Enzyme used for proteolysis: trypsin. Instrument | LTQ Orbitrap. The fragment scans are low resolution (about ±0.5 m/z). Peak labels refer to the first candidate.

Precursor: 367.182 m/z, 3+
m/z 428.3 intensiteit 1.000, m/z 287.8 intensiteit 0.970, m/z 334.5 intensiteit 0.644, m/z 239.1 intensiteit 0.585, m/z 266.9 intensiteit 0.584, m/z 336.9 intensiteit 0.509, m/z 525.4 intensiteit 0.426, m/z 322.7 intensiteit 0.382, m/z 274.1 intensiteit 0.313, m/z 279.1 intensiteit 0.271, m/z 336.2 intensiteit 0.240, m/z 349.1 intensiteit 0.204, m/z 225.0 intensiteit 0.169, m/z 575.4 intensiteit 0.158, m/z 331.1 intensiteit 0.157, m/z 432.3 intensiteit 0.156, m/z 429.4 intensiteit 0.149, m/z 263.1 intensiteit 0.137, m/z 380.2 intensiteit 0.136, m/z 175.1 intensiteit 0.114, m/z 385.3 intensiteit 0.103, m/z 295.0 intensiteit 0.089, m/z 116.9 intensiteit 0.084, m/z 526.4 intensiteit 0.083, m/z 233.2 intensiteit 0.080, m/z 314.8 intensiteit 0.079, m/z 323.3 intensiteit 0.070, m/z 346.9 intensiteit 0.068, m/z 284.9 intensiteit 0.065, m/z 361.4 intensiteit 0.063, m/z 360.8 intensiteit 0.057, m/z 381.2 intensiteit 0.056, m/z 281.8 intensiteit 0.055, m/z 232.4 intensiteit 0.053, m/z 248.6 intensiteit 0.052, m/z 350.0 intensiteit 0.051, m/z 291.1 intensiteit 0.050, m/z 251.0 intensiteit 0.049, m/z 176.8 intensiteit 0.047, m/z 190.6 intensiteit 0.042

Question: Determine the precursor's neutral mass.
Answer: 1098.524 Da, which is the difference m/z − 1.00728 multiplied by 3.

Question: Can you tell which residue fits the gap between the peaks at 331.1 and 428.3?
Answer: The two peaks differ by 97.2; this matches proline (P), residue mass 97.1.

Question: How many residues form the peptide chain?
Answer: Residues: 10.

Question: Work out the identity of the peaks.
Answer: 331.1 y3 +PSK | 428.3 y4 +P | 525.4 y5 +P | 263.1 y5++ | 575.4 b5 | 336.9 b6++ +P | 380.2 b4-H3PO4 | 190.6 b4-H3PO4++ | 239.1 b5-H3PO4++ | 287.8 b6-H3PO4++ | 336.2 b7-H3PO4++ | 334.5 precursor-H3PO4+++ | 361.4 precursor-H2O+++ | 429.4 y4 iso1 | 526.4 y5 iso1

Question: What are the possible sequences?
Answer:
  GRS[Phospho]PPPPPSK, very likely

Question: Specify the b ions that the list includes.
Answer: b5 and b6.